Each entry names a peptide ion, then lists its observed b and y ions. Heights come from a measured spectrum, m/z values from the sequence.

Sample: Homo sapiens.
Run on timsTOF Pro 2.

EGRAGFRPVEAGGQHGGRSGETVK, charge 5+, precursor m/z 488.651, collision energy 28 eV
343.172|0.44(b3) 445.738|0.70(y9^2+) 471.231|0.39(b5) 485.764|0.56(b9^2+)
514.268|1.00(y10^2+) 533.293|0.72(y5) 550.286|0.43(b10^2+) 585.804|0.73(b11^2+)
618.299|0.64(b6) 620.325|0.88(y6) 642.826|0.95(b13^2+) 706.855|0.75(b14^2+)
735.358|0.53(y15^2+) 890.469|0.66(y9)

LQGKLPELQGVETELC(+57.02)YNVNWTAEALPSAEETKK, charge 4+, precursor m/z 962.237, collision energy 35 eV
383.727|0.62(b7^2+) 445.235|0.86(y8^2+) 504.298|0.68(b9^2+) 532.809|0.43(b10^2+)
540.350|0.36(b5) 582.343|0.61(b11^2+) 637.335|0.53(y12^2+) 637.403|0.46(b6)
646.864|0.43(b12^2+) 697.388|0.32(b13^2+) 761.909|0.36(b14^2+) 818.451|1.00(b15^2+)
837.920|0.31(y15^2+) 889.463|0.34(y8) 898.467|0.40(b16^2+) 944.476|0.52(y17^2+)
979.998|0.42(b17^2+) 1002.547|0.29(y9) 1064.610|0.04(b10) 1106.023|0.64(y19^2+)
1162.565|0.29(y20^2+) 1202.626|0.15(y11) 1227.086|0.36(y21^2+) 1277.610|0.41(y22^2+)
1342.131|0.23(y23^2+) 1391.666|0.57(y24^2+) 1522.811|0.26(b14)

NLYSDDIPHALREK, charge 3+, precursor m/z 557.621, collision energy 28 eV
377.222|0.10(y6^2+) 391.198|0.17(b3) 425.748|0.13(y7^2+) 432.257|0.12(y3)
478.230|0.09(b4) 482.290|0.16(y8^2+) 539.804|0.17(y9^2+) 545.341|0.08(y4)
597.317|0.15(y10^2+) 616.378|0.11(y5) 620.304|0.09(b11^2+) 640.833|0.61(y11^2+)
708.284|0.11(b6) 722.365|1.00(y12^2+) 753.437|0.11(y6) 762.876|0.12(b13^2+)
778.907|0.12(y13^2+) 850.489|0.21(y7) 963.573|0.05(y8) 1078.600|0.08(y9)
1193.627|0.08(y10) 1280.659|0.08(y11)

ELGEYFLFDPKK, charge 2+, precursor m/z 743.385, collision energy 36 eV
275.208|0.37(y2) 300.155|0.43(b3) 372.261|0.90(y3) 429.198|0.46(b4)
487.287|0.58(y4) 592.261|0.33(b5) 634.356|1.00(y5) 739.330|0.22(b6)
747.440|0.42(y6) 852.414|0.36(b7) 894.508|0.61(y7) 999.482|0.20(b8)
1057.572|0.44(y8) 1114.509|0.21(b9) 1186.614|0.30(y9) 1243.636|0.26(y10)
1339.657|0.22(b11) 1356.720|0.09(y11)

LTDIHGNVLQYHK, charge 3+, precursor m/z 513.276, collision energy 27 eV
344.692|0.40(y5^2+) 447.235|0.27(y3) 548.288|0.39(y9^2+) 575.294|0.33(y4)
604.830|0.93(y10^2+) 662.344|1.00(y11^2+) 688.378|0.21(y5) 696.357|0.25(b12^2+)
712.868|0.68(y12^2+) 751.373|0.42(b7) 787.446|0.44(y6) 850.442|0.20(b8)
901.489|0.25(y7) 958.510|0.22(y8) 1095.569|0.28(y9)

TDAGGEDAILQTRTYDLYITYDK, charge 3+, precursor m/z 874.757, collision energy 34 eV
217.082|0.56(b2) 345.140|0.28(b4) 402.162|0.37(b5) 526.251|0.21(y4)
531.205|0.63(b6) 639.335|0.45(y5) 664.826|0.65(b13^2+) 715.350|0.58(b14^2+)
717.269|0.25(b8) 725.864|0.45(y11^2+) 776.388|0.46(y12^2+) 796.881|0.62(b15^2+)
802.398|0.24(y6) 830.353|0.42(b9) 840.417|0.45(y13^2+) 854.395|0.73(b16^2+)
896.959|0.34(y14^2+) 915.482|0.09(y7) 943.437|0.26(b10) 953.501|1.00(y15^2+)
989.020|0.40(y16^2+) 1030.509|0.33(y8) 1046.533|0.29(y17^2+) 1049.010|0.13(b19^2+)
1071.495|0.40(b11) 1111.055|0.57(y18^2+) 1139.566|0.70(y19^2+) 1168.076|0.53(y20^2+)
1193.573|0.37(y9) 1203.595|0.80(y21^2+)

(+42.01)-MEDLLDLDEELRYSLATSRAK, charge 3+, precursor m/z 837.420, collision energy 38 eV
303.101|0.25(b2) 374.251|0.31(y3) 418.128|0.43(b3) 531.212|0.64(b4)
562.331|0.17(y5) 576.828|0.52(y10^2+) 633.368|0.34(y6) 633.370|0.38(y11^2+)
644.296|0.54(b5) 746.452|0.23(y7) 757.856|0.38(b12^2+) 759.323|0.22(b6)
762.412|0.38(y13^2+) 819.926|0.36(y14^2+) 833.484|0.21(y8) 872.407|0.23(b7)
876.468|0.42(y15^2+) 933.981|1.00(y16^2+) 990.523|0.95(y17^2+) 1047.066|0.30(y18^2+)
1104.579|0.28(y19^2+) 1169.100|0.19(y20^2+)

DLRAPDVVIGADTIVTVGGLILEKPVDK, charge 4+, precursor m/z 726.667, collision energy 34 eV
262.140|0.48(y2) 334.672|0.60(b6^2+) 384.206|0.41(b7^2+) 458.261|0.20(y4)
471.287|0.40(y8^2+) 490.282|0.41(b9^2+) 527.829|0.36(y9^2+) 554.311|0.23(b11^2+)
556.340|0.32(y10^2+) 584.850|0.43(y11^2+) 586.356|0.43(y5) 634.385|0.50(y12^2+)
662.349|0.48(b13^2+) 668.336|0.26(b6) 684.909|0.43(y13^2+) 715.398|0.11(y6)
734.443|1.00(y14^2+) 767.405|0.41(b7) 768.425|0.28(b15^2+) 790.985|0.50(y15^2+)
841.509|0.32(y16^2+) 866.473|0.71(b8) 868.483|0.30(b17^2+) 899.022|0.37(y17^2+)
934.541|0.26(y18^2+) 941.567|0.40(y8) 963.051|0.62(y19^2+) 979.557|0.21(b9)
1019.593|0.27(y20^2+) 1038.589|0.14(b21^2+) 1168.694|0.19(y11) 1267.762|0.15(y12)
1368.810|0.15(y13) 1467.878|0.04(y14)

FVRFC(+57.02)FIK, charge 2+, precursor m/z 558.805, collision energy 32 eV
260.197|0.31(y2) 403.245|0.35(b3) 407.265|0.16(y3) 550.314|0.28(b4)
710.344|1.00(b5) 714.364|0.18(y5) 857.413|0.81(b6) 870.465|0.27(y6)
970.497|0.26(b7)